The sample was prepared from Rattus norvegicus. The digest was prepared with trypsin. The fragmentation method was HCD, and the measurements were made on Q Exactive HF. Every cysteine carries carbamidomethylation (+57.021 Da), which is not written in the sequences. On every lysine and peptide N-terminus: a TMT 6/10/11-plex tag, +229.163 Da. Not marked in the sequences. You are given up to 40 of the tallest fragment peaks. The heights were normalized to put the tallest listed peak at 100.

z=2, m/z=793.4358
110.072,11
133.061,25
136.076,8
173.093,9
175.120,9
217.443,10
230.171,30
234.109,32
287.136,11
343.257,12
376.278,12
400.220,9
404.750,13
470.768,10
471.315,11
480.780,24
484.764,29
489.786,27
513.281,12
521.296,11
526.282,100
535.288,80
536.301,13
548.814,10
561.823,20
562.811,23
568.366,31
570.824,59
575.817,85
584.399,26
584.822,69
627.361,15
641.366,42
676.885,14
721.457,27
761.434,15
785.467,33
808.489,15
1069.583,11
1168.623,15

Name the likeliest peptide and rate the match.
1. QLLHSCTVIATN (98%)

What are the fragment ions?
110.07  Imm-H
133.06  y1
173.09  internal AT
230.17  tag ion
234.11  y2
287.14  y3-18
400.22  y4-18
471.32  b2
484.76  b6^2+
526.28  b7-18^2+
535.29  b7^2+
575.82  b8-18^2+
584.40  b3
584.82  b8^2+
641.37  b9^2+
676.89  b10^2+
721.46  b4
808.49  b5